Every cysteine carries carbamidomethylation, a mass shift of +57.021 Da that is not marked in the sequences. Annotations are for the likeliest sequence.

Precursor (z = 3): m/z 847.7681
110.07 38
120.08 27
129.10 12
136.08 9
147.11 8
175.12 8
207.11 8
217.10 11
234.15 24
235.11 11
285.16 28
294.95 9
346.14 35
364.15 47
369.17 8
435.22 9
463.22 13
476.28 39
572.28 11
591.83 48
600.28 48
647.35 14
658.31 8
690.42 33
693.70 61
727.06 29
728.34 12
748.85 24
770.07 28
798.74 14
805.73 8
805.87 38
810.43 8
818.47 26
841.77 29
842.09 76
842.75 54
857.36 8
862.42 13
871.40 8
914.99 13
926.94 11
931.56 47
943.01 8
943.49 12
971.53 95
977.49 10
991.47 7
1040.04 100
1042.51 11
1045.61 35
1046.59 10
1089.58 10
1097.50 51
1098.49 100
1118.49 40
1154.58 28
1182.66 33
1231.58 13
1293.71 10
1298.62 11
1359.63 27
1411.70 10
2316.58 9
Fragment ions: y9 = 1045.61, y10^2 = 591.83, y16^2 = 943.01, y17^2 = 971.53, y18^2 = 1040.04, y19^2 = 1089.58, b2 = 235.11, b3 = 364.15, b4 = 463.22, b5 = 600.28, b7 = 728.34, b10 = 1118.49, b11 = 1231.58, b12 = 1359.63, b13^2 = 748.85, b14^2 = 805.87, b15^2 = 862.42, b16^2 = 926.94, y11-NH3 = 1293.71, y11-NH3^2 = 647.35, b2-H2O = 217.10, b3-H2O = 346.14, a2 = 207.11, a4 = 435.22, precursor-H2O^3 = 841.77, precursor-NH3^3 = 842.09, immonium H = 110.07, immonium F = 120.08
Putative peptide: FSEVHGAENFIQHNLQ[Deamidated]TLKSKI
Estimated probability: 0.90
Mods: deamidation on Q16
Molecular formula: C114H177N31O35
Calculated mass: 2540.3023 Da
Mass error: -7.8 ppm
Share of listed intensity explained: 52%
Organism: Homo sapiens
Neutral mass: 2540.282 Da
Order not shown by the fragments: F1-S2, E8-F10, T17-I22

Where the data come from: Species sampled: Homo sapiens. Fragmentation | HCD.